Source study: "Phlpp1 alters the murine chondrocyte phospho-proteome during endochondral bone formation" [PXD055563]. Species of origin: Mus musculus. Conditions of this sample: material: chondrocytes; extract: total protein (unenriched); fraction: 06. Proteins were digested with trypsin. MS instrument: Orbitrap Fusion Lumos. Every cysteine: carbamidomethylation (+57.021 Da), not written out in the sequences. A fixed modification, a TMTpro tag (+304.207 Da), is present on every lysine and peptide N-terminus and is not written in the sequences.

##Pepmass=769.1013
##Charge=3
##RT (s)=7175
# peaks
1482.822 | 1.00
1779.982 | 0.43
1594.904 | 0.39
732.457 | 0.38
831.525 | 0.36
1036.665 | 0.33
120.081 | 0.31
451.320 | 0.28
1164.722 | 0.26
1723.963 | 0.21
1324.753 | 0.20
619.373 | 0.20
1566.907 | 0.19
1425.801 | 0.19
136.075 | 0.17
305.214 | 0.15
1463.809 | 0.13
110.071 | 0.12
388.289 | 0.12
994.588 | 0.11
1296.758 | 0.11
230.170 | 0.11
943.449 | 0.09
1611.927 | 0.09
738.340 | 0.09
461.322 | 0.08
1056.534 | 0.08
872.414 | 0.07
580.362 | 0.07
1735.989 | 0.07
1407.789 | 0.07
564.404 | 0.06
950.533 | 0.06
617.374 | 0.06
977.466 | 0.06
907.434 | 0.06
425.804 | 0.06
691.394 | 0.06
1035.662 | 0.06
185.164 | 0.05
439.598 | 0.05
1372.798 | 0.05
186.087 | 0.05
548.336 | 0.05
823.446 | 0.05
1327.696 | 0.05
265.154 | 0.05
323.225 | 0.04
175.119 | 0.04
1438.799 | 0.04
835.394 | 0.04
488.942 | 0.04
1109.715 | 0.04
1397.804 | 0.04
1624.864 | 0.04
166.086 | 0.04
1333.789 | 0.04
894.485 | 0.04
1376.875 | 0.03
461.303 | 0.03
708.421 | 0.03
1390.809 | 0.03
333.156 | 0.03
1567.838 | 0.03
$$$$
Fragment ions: y1 166.086, y2 265.154, b2^2+ 425.804, b3^2+ 461.322, b4 1036.665, b5 1164.722, b6 1324.753, b7 1425.801, b8 1482.822, b10 1723.963, b7-H2O 1407.789, a6 1296.758, a7 1397.804, int(QGF) 333.156, immonium F 120.081, cleaved tag 305.214
Ranked matches:
- KLADQCTGLQGFLVF - confident
Modifications: only the fixed ones
Elemental formula: C93[13C]14H171N21[15N]4O28S
Theoretical neutral mass: 2304.2797 Da
Precursor error: +1.0 ppm
Matched intensity: 39%
Bond coverage: 10 of 14
Precursor neutral mass: 2304.282 Da
Residues the ladder does not order: K1-L2, L9-Q10, G11-L13